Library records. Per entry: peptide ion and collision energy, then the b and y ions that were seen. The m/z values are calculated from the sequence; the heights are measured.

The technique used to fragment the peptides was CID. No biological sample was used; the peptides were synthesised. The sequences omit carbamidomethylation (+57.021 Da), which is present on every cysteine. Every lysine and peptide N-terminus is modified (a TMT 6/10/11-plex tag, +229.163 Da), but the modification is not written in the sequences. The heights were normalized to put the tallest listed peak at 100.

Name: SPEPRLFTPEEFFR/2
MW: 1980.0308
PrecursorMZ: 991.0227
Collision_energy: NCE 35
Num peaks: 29
317.202 5 b_1
414.255 3 b_2
469.256 20 y_3
528.806 2 b_7^2
543.298 39 b_3
598.298 27 y_4
671.351 2 y_10^2
692.377 6 b_10^2
719.878 100 y_11^2
756.898 10 b_11^2
784.399 2 y_12^2
796.451 6 b_5
824.394 16 y_6
830.433 11 b_12^2
832.925 18 y_13^2
903.967 20 b_13^2
909.536 4 b_6
925.441 8 y_7
1056.604 4 b_7
1072.510 6 y_8
1157.652 5 b_8
1185.594 16 y_9
1383.747 31 b_10
1438.748 45 y_11
1512.790 24 b_11
1567.790 2 y_12
1659.858 3 b_12
1664.843 2 y_13
1806.926 15 b_13

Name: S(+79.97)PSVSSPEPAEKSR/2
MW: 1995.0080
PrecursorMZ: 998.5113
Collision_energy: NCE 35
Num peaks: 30
397.169 31 b_1
571.822 6 y_8^2
581.253 2 b_3
615.338 2 y_9^2
619.409 26 y_3
658.854 5 y_10^2
680.322 9 b_4
708.388 2 y_11^2
748.451 12 y_4
751.904 8 y_12^2
767.354 7 b_5
800.431 100 y_13^2
819.489 10 y_5
854.386 10 b_6
867.939 6 b_12^2
911.455 13 b_13^2
916.541 92 y_6
951.439 89 b_7
1045.584 6 y_7
1080.481 27 b_8
1142.637 71 y_8
1177.534 3 b_9
1229.669 35 y_9
1248.571 5 b_10
1316.701 52 y_10
1377.614 8 b_11
1415.769 11 y_11
1599.854 72 y_13
1734.872 3 b_12
1821.904 1 b_13

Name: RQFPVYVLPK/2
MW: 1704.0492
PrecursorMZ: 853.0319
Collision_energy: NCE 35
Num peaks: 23
376.276 19 y_1
386.271 9 b_1
429.263 2 b_5^2
473.328 100 y_2
474.310 15 y_6^2
510.795 9 b_6^2
514.330 4 b_2
560.329 8 b_7^2
586.413 20 y_3
616.871 5 b_8^2
661.398 7 b_3
665.398 3 b_9^2
685.481 6 y_4
758.451 2 b_4
857.519 2 b_5
947.613 1 y_6
1020.583 10 b_6
1044.666 15 y_7
1119.651 24 b_7
1191.734 5 y_8
1232.735 63 b_8
1319.792 5 y_9
1329.788 3 b_9

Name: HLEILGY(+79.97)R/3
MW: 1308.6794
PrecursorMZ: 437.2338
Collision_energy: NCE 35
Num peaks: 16
240.660 4 b_2^2
294.631 15 y_4^2
305.182 49 b_3^2
351.173 12 y_5^2
361.724 85 b_4^2
367.229 19 b_1
418.149 24 y_2
446.776 2 b_6^2
472.236 3 y_7^2
475.170 100 y_3
480.313 11 b_2
588.254 59 y_4
609.356 45 b_3
701.338 23 y_5
722.440 27 b_4
830.381 1 y_6

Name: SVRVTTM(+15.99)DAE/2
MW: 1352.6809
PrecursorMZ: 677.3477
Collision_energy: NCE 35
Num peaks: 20
317.202 3 b_1
334.124 1 y_3
386.748 2 b_5^2
416.271 3 b_2
437.271 5 b_6^2
481.160 2 y_4
510.789 8 b_7^2
519.250 4 y_9^2
568.303 100 b_8^2
572.372 23 b_3
582.208 4 y_5
603.821 28 b_9^2
671.440 1 b_4
772.488 4 b_5
782.324 1 y_7
873.536 2 b_6
938.425 3 y_8
1020.571 2 b_7
1037.493 1 y_9
1135.598 3 b_8

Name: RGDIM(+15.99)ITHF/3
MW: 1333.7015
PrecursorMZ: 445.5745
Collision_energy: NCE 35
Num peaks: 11
166.086 26 y_1
279.664 55 b_3^2
303.145 10 y_2
386.271 29 b_1
404.193 16 y_3
409.723 16 b_5^2
466.265 13 b_6^2
516.789 6 b_7^2
517.277 90 y_4
585.319 100 b_8^2
777.396 10 y_6

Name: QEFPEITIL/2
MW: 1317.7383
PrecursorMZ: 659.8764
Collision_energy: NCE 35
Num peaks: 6
346.234 25 y_3
487.271 50 b_2
634.340 50 b_3
685.413 50 y_6
973.519 100 b_6
1074.567 75 b_7

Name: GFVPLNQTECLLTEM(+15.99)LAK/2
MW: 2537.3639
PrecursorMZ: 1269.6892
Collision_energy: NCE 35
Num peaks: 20
376.276 12 y_1
434.260 50 b_2
447.313 12 y_2
533.328 100 b_3
560.397 12 y_3
707.432 12 y_4
743.465 12 b_5
857.508 25 b_6
937.523 25 y_6
985.567 25 b_7
1003.529 12 y_15^2
1050.607 25 y_7
1086.615 12 b_8
1215.657 62 b_9
1375.688 12 b_10
1452.764 12 y_10
1488.772 25 b_11
1553.812 12 y_11
1601.856 25 b_12
1831.946 12 b_14

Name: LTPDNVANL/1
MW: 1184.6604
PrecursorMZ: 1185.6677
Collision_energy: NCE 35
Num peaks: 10
343.254 5 b_1
416.250 4 y_4
444.302 27 b_2
656.382 100 b_4
742.373 22 y_7
770.425 37 b_5
843.421 19 y_8
869.493 67 b_6
940.530 55 b_7
1054.573 67 b_8

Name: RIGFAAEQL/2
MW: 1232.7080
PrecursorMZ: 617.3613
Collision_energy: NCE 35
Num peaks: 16
260.160 2 y_2
352.226 1 b_4^2
386.271 5 b_1
387.745 4 b_5^2
423.263 6 b_6^2
487.785 45 b_7^2
499.355 1 b_2
531.277 1 y_5
551.814 100 b_8^2
556.377 2 b_3
703.445 3 b_4
774.482 4 b_5
845.519 8 b_6
848.451 4 y_8
974.562 15 b_7
1102.621 2 b_8